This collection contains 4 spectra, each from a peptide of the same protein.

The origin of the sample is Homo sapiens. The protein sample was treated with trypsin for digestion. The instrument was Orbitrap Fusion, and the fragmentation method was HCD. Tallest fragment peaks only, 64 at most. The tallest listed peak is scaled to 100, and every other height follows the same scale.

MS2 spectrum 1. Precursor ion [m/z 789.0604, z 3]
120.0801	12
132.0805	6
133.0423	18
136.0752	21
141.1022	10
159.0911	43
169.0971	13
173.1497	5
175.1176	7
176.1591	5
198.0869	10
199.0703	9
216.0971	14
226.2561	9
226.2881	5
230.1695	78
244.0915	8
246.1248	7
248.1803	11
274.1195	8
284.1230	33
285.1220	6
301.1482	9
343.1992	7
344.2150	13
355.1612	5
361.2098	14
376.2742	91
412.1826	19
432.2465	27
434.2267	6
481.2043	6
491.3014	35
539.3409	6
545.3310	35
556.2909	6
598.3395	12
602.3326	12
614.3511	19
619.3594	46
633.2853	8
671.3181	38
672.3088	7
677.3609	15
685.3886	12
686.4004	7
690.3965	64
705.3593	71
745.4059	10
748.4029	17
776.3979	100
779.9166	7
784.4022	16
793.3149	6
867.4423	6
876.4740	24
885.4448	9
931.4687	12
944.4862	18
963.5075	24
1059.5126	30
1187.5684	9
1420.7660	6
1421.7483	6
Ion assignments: 376.2742 y1; 491.3014 y2; 619.3594 y3; 690.3965 y4; 876.4740 y5; 963.5075 y6; 361.2098 b1; 432.2465 b2; 545.3310 b3; 705.3593 b4; 776.3979 b5; 944.4862 b7; 1059.5126 b8; 1187.5684 b9; 602.3326 y3-NH3; 677.3609 a4; 748.4029 a5; 141.1022 AP-CO internal; 169.0971 AP internal; 198.0869 QS-H2O internal; 216.0971 QS internal; 244.0915 DQ internal; 246.1248 LC[Carbamidomethyl]-CO internal; 274.1195 LC[Carbamidomethyl] internal; 284.1230 PAD internal; 355.1612 APAD internal; 412.1826 PADQ internal; 133.0423 imm. C(cam); 159.0911 imm. W; 230.1695 intact tag
Call: [TMT6plex]-MALC[Carbamidomethyl]APADQSQSWAQDK[TMT6plex] (near certain)

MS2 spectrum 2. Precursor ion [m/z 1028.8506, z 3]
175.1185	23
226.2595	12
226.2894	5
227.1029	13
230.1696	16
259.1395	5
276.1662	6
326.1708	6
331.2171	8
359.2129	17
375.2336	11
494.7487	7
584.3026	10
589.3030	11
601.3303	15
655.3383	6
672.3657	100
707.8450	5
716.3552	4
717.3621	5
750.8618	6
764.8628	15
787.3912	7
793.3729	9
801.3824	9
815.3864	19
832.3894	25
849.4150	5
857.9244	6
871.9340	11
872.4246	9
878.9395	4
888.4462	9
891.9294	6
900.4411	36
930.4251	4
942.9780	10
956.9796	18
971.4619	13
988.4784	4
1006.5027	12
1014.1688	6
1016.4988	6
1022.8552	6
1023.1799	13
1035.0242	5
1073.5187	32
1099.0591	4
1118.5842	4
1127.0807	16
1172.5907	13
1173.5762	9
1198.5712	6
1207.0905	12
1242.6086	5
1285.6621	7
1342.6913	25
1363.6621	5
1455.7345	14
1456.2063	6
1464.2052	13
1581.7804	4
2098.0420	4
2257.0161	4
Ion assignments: 175.1185 y1; 276.1662 y2; 375.2336 y3; 601.3303 y5; 672.3657 y6; 787.3912 y7; 888.4462 y8; 1016.4988 y9; 1073.5187 y10; 1285.6621 y12; 1342.6913 y13; 1127.0807 y21 2+; 1363.6621 y25 2+; 359.2129 b1; 589.3030 b3; 717.3621 b4; 832.3894 b5; 988.4784 b6; 494.7487 b6 2+; 707.8450 b10 2+; 764.8628 b11 2+; 815.3864 b12 2+; 871.9340 b13 2+; 900.4411 b14 2+; 956.9796 b15 2+; 1006.5027 b16 2+; 1035.0242 b17 2+; 1099.0591 b18 2+; 1207.0905 b20 2+; 1242.6086 b21 2+; 1455.7345 b25 2+; 259.1395 y2-NH3; 584.3026 y5-NH3; 655.3383 y6-NH3; 971.4619 b6-NH3; 891.9294 b14-NH3 2+; 1198.5712 b20-NH3 2+; 331.2171 a1; 1022.8552 precursor-H2O 3+; 1023.1799 precursor-NH3 3+; 227.1029 PE internal; 326.1708 PEV internal; 230.1696 intact tag
Call: [TMT6plex]-ETEQDRPSQNNTIGLVGQTDAPEVTR (near certain)

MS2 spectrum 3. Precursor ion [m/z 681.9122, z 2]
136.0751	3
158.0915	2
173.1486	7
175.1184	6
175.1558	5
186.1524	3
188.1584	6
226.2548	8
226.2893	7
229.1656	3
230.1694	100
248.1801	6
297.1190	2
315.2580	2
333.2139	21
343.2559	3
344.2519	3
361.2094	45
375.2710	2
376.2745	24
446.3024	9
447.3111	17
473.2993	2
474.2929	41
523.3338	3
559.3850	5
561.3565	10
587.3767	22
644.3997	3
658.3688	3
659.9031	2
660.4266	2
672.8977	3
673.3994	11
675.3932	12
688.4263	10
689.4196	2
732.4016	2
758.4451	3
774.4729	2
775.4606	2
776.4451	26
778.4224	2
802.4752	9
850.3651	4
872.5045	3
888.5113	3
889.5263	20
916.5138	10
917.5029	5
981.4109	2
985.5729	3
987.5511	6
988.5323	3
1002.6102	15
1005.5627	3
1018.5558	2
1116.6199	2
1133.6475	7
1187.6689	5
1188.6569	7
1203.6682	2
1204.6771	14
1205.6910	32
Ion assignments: 376.2745 y1; 447.3111 y2; 561.3565 y3; 675.3932 y4; 776.4451 y5; 889.5263 y6; 1002.6102 y7; 361.2094 b1; 474.2929 b2; 587.3767 b3; 688.4263 b4; 802.4752 b5; 916.5138 b6; 987.5511 b7; 658.3688 y4-NH3; 872.5045 y6-NH3; 333.2139 a1; 446.3024 a2; 559.3850 a3; 660.4266 a4; 774.4729 a5; 888.5113 a6; 672.8977 precursor-H2O 2+; 673.3994 precursor-NH3 2+; 230.1694 intact tag
Call: [TMT6plex]-MLLTNNAK[TMT6plex] (near certain)

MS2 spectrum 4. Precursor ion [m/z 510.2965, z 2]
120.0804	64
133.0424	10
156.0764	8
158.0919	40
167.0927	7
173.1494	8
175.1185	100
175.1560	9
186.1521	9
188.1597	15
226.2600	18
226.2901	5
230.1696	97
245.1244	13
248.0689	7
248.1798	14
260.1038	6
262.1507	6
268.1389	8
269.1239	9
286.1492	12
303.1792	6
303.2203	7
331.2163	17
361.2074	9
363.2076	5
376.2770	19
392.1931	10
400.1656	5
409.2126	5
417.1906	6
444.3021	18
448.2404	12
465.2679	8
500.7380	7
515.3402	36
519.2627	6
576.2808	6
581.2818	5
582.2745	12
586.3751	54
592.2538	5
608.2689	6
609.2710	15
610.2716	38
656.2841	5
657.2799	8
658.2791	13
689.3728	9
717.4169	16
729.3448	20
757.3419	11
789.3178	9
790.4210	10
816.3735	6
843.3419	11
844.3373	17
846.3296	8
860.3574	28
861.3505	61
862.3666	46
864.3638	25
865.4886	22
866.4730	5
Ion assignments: 175.1185 y1; 303.1792 y2; 576.2808 y5; 689.3728 y6; 331.2163 b1; 444.3021 b2; 515.3402 b3; 586.3751 b4; 717.4169 b5; 158.0919 y1-NH3; 286.1492 y2-NH3; 417.1906 y3-NH3; 303.2203 a1; 230.1696 intact tag
Call: [TMT6plex]-TLAAMQR (very likely)

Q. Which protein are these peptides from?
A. Integrator complex subunit 2 (INTS2, Q9H0H0).

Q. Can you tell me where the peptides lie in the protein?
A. MALCAPADQSQSWAQDK (52-68), TLAAMQR (668-674), MLLTNNAK (743-750), ETEQDRPSQNNTIGLVGQTDAPEVTR (898-923).

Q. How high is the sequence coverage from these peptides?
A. 58/1204 residues (5%).